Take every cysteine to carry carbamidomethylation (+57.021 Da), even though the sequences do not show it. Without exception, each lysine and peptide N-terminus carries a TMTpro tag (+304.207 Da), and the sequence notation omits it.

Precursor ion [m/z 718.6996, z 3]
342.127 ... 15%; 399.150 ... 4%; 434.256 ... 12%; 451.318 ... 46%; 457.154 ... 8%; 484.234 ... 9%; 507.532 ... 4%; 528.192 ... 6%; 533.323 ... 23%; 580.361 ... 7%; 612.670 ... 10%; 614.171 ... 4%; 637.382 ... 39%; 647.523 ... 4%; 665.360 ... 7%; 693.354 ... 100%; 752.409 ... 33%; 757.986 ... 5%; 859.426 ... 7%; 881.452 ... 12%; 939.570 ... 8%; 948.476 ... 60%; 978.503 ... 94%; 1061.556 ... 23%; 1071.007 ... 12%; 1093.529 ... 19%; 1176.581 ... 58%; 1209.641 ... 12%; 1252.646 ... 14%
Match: EVCPSAIDPEDGEK 99%
Modifications: only the fixed ones | Elemental formula: C79[13C]14H150N18[15N]4O33S | Calculated mass: 2153.0807 Da | Precursor mass error: -1.8 ppm | Share of listed intensity explained: 87% | Bonds covered: 11 of 13 | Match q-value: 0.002 | Protein: Autophagy protein 5 (ATG5, Q9H1Y0) | Protein positions: 221-234 | Taxon: Homo sapiens | Measured neutral mass: 2153.077 Da | Order not fixed by the main ion series: P4-A6
Assigned peaks: 342.127 (DPE internal) | 399.150 (PEDG internal) | 434.256 (b1) | 451.318 (y1) | 457.154 (DPED internal) | 528.192 (PEDGE internal) | 533.323 (b2) | 580.361 (y2) | 637.382 (y3) | 665.360 (a3) | 693.354 (b3) | 752.409 (y4) | 859.426 (b5-H2O) | 881.452 (y5) | 948.476 (b6) | 978.503 (y6) | 1061.556 (b7) | 1093.529 (y7) | 1176.581 (b8)

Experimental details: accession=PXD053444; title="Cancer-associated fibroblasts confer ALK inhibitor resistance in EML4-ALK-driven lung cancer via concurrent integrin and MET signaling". Taxon: Homo sapiens. Sample conditions: run type: fraction series; extract: whole proteome (no phospho-enrichment); tmt channels: vehicle (DMSO) or ALK inhibitor (AL1), monoculture or coculture with fibroblasts, 4 replicates each; fraction: 04. The sample was digested using trypsin. The mass spectrometer was Q Exactive.